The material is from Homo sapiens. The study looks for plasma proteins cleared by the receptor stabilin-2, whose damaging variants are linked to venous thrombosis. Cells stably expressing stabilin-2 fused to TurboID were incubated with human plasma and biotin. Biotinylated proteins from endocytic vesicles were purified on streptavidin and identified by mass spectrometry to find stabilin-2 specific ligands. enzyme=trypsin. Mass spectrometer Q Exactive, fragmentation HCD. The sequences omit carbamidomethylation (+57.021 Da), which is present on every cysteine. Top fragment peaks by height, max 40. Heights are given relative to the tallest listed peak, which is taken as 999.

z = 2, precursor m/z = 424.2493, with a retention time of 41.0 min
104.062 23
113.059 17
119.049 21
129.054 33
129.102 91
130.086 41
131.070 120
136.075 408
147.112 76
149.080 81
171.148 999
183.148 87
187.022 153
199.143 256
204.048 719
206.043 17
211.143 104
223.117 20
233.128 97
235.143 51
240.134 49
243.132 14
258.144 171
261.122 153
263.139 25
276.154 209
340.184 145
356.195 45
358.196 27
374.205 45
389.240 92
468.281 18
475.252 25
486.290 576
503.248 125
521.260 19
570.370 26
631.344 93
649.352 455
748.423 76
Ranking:
  VVYPLEK 99%
PTMs: none
Molecular formula: C41H66N8O11
Theoretical neutral mass: 846.4851 Da
Explained intensity: 76%
Backbone bonds with an ion: 6 of 6
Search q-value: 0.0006
Source protein: H/ACA ribonucleoprotein complex subunit DKC1 (DKC1, O60832)
Explained peaks: 147.112: y1, 276.154: y2, 389.240: y3, 486.290: y4, 649.352: y5, 748.423: y6, 199.143: b2, 129.102: y1-H2O, 130.086: y1-NH3, 258.144: y2-H2O, 468.281: y4-H2O, 631.344: y5-H2O, 171.148: a2, 183.148: PL-CO internal, 211.143: PL internal, 233.128: YP-CO internal, 235.143: VY-CO internal, 243.132: LE internal, 261.122: YP internal, 263.139: VY internal, 340.184: PLE internal, 374.205: YPL internal, 503.248: YPLE internal, 136.075: Imm-Y